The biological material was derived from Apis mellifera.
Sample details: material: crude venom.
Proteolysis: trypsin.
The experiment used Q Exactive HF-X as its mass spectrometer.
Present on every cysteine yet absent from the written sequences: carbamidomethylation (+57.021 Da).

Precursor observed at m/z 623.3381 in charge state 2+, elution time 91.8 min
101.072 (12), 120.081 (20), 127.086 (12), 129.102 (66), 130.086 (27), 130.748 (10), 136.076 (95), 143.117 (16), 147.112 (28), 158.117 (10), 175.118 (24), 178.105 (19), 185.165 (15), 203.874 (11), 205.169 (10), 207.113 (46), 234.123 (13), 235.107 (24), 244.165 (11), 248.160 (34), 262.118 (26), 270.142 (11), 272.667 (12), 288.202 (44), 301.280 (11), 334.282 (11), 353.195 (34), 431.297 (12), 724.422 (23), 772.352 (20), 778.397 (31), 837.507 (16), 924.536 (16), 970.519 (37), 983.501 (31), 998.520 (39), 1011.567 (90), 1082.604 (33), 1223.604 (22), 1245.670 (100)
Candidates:
1. YASSIIDIITK + a sodium ion in place of a proton (+21.982 Da) (site open) (prob. 90%)
Protein match: Prosaposin isoform X1 (408808, A0A7M7GQ60) | Position in protein: 706-716 | Protein's organism: Apis mellifera | Measured neutral mass: 1244.662 Da
Peak labels: y1-H2O (129.102), y1-NH3 (130.086), Imm-Y (136.076), y1 (147.112), a2 (207.113), b2 (235.107), y2 (248.160), y6 (724.422), b7 (772.352), y7 (837.507), y8 (924.536), a9 (970.519), b9 (998.520), y9 (1011.567), y10 (1082.604), prec (1245.670)